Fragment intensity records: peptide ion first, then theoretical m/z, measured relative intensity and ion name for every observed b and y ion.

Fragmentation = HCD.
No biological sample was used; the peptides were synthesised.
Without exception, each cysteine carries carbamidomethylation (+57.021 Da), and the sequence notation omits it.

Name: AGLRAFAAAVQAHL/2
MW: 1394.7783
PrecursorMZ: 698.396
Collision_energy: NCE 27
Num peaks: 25
132.102 65 y1
242.150 18 b3
269.161 795 y2
340.198 277 y3
379.719 15 b8(2+)
398.251 31 b4
415.238 113 b9(2+)
464.772 111 b10(2+)
468.257 164 y4
528.801 142 b11(2+)
564.320 145 b12(2+)
567.325 101 y5
632.849 999 b13(2+)
634.367 16 y12(2+)
638.362 52 y6
687.394 40 b7
709.399 37 y7
758.431 67 b8
780.436 26 y8
829.468 205 b9
927.505 21 y9
928.536 282 b10
998.542 33 y10
1056.595 274 b11
1127.632 831 b12

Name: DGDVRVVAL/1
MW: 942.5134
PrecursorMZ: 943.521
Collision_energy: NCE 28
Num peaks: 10
288.083 12 b3
387.151 10 b4
543.252 49 b5
557.377 15 y5
642.321 17 b6
656.445 999 y6
741.389 19 b7
771.472 17 y7
812.426 47 b8
828.494 340 y8

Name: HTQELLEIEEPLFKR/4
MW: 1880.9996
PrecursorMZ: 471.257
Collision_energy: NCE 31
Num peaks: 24
175.119 128 y1
239.114 145 b2
248.611 63 b4(2+)
303.214 71 y2
330.713 323 y5(2+)
344.534 20 y8(3+)
361.695 8 b6(2+)
367.172 114 b3
395.235 48 y6(2+)
450.282 153 y3
459.756 171 y7(2+)
496.215 999 b4
516.298 354 y8(2+)
580.819 260 y9(2+)
582.321 36 y14(3+)
609.299 745 b5
637.361 131 y10(2+)
660.419 899 y5
722.383 141 b6
789.462 317 y6
851.426 63 b7
918.504 402 y7
1031.588 89 y8
1160.631 9 y9